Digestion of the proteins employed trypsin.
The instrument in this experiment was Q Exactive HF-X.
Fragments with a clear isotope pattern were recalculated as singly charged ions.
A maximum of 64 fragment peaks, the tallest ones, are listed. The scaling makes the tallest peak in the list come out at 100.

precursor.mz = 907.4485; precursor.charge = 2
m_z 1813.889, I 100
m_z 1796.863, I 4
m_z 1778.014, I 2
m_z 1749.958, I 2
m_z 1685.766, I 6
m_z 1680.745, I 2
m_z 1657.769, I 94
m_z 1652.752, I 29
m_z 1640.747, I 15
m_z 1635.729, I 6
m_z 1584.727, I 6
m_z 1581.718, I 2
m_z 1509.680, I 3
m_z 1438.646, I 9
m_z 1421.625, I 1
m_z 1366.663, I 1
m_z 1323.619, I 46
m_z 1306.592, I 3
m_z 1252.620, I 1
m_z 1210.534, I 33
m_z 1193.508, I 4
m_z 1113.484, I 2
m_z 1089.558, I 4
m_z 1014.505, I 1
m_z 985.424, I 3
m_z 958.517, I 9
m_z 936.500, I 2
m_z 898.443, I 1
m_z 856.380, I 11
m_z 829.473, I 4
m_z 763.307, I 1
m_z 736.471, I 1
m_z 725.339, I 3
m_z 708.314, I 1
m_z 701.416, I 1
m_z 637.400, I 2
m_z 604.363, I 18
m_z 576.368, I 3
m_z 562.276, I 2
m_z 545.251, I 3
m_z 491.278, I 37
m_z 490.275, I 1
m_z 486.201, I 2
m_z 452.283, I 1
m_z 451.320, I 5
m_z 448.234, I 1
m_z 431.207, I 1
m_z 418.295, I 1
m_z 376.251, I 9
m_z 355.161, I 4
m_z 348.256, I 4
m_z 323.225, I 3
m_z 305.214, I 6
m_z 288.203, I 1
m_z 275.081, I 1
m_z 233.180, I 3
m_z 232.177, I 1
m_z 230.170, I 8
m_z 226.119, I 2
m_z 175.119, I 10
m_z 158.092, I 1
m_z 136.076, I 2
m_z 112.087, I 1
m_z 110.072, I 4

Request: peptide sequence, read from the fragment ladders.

The precursor is at m/z 907.4485, its charge is 2+, and its neutral mass is 1812.882 Da.

We read the y series from the C-terminus, starting from water plus a proton (19.018):
y1 175.119: +156.101 = R
y2 288.203: +113.084 = L/I
y3 448.234: +160.031 = C(+57.02)
y4 562.276: +114.042 = N
y5 725.339: +163.063 = Y
y6 856.380: +131.041 = M
y7 985.424: +129.044 = E
y8 1113.484: +128.060 = Q
y9 1210.534: +97.050 = P
y10 1323.619: +113.085 = L/I
y11 1438.646: +115.027 = D
Gap between the last y ion and the whole peptide (MH+): 375.24 = A with the terminal +304.21

Reading the b ions from the N-terminus, with a proton (1.007) as the start:
b1 376.251: +375.244 = A with the terminal +304.21
b2 491.278: +115.027 = D
b3 604.363: +113.085 = L/I
b4 701.416: +97.053 = P
b5 829.473: +128.057 = Q
b6 958.517: +129.044 = E
b7 1089.558: +131.041 = M
b8 1252.620: +163.062 = Y
b9 1366.663: +114.043 = N
End of the b ladder to MH+ - H2O: 429.22 = a stretch that the mass alone does not identify

matched_peptide = (+304.21)-ADLPQEMYNC(+57.02)LR; calculated_mass = 1812.882 Da. Note that the steps do not separate L from I.

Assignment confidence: 99%
Identified fragments: 112.087 Imm-R-NH3 | 136.076 Imm-Y | 158.092 y(1)-NH3 | 175.119 y(1) | 226.119 internal PQ | 275.081 internal NC(+57.02) | 288.203 y(2) | 305.214 tag ion | 348.256 a(1) | 355.161 internal PQE | 376.251 b(1) | 431.207 y(3)-NH3 | 448.234 y(3) | 486.201 internal PQEM | 491.278 b(2) | 545.251 y(4)-NH3 | 562.276 y(4) | 576.368 a(3) | 604.363 b(3) | 701.416 b(4) | 708.314 y(5)-NH3 | 725.339 y(5) | 763.307 internal PQEMYN | 829.473 b(5) | 856.380 y(6) | 898.443 p-H2O 2+ | 958.517 b(6) | 985.424 y(7) | 1089.558 b(7) | 1113.484 y(8) | 1193.508 y(9)-NH3 | 1210.534 y(9) | 1252.620 b(8) | 1306.592 y(10)-NH3 | 1323.619 y(10) | 1366.663 b(9) | 1421.625 y(11)-NH3 | 1438.646 y(11) | 1509.680 b(10)-NH3 | 1813.889 p